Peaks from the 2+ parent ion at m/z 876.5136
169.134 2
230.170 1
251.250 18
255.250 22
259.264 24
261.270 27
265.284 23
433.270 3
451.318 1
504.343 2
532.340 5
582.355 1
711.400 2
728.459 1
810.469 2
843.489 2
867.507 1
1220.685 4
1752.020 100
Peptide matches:
1) [+304.2071]-QVPVDVVEMK[+304.2071]	90%
PTMs: a TMTpro tag on the N-terminus and a TMTpro tag on K10 | Molecular formula: C66[13C]14H136N14[15N]4O22S | Calculated mass: 1751.0148 Da | Mass error: -1.2 ppm | Backbone bonds with an ion: 8 of 9 | Order taken from the database: P3-V4
Annotated peaks: 1752.020 = p, 532.340 = b2, 1220.685 = y8, 433.270 = b1, 711.400 = y3, 843.489 = b5, 504.343 = a2, 810.469 = y4, 451.318 = y1, 728.459 = b4, 867.507 = p-H2O++, 582.355 = y2

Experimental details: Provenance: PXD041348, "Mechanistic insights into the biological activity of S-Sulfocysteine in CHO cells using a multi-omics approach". This one is from Cricetulus griseus. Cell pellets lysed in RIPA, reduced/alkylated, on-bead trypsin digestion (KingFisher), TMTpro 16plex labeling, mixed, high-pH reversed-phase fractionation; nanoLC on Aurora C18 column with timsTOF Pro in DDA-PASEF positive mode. Conditions of this sample: run type: fraction series; strain: CHO-K1 GS; material: cells; extract: tryptic peptides, high pH reversed-phase fraction; fraction: fraction 3. The digesting enzyme was trypsin. MS/MS acquired on timsTOF Pro.